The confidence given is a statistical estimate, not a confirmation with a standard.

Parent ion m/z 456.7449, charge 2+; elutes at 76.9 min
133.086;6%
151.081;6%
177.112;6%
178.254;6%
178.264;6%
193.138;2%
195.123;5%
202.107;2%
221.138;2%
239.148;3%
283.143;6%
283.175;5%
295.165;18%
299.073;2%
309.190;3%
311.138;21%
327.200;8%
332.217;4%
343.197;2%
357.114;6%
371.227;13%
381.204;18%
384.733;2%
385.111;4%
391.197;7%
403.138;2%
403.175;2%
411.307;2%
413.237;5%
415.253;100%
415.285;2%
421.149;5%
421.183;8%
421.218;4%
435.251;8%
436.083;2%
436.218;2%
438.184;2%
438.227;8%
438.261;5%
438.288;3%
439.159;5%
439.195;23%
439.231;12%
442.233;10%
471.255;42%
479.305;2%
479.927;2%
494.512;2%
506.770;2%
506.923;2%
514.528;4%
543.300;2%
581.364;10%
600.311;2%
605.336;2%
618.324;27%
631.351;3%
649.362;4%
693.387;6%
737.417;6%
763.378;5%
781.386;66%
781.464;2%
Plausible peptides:
- AEKAAFYL [low, 40%]
- TQLGAFYI [very low, 20%]
- NKDLFYI [very low, 10%]
Measured neutral mass: 911.475 Da
Fragment matches (first sequence): 295.165 y2, 391.197 b7++, 442.233 y3, 471.255 b5, 600.311 b6-H2O, 618.324 b6, 763.378 b7-H2O, 781.386 b7

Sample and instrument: Sample: Homo sapiens. A protease was not used on the sample before the peptides were measured. The spectra come from Orbitrap Fusion Lumos, and fragmentation was by CID.